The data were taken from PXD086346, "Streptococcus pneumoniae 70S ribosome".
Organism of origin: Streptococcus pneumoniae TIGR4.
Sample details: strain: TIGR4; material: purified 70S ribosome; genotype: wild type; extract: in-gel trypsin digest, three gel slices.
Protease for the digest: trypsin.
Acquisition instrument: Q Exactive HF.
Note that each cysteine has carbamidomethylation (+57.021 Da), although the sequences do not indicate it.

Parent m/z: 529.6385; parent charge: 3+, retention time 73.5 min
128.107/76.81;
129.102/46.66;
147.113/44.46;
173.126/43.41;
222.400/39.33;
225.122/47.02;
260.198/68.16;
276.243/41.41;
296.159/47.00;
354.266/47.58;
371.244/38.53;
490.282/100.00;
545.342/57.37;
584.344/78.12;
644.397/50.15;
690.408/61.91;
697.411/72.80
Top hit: KAIVDGLAESITELK - 90%
Formula: C70H123N17O24 | Calculated mass: 1585.8927 Da | Precursor mass error: +0.6 ppm | Share of listed intensity explained: 42% | Cleavages seen: 5 of 14 | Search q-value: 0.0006 | Protein match: SPFH domain/Band 7 family (SP_2156, A0A0H2US83) | Order not shown by the fragments: K1-G6, L7-E9, S10-I11, T12-E13
Peak labels: 147.113 (y1); 260.198 (y2); 490.282 (y4); 690.408 (y6); 584.344 (b6); 129.102 (y1-18)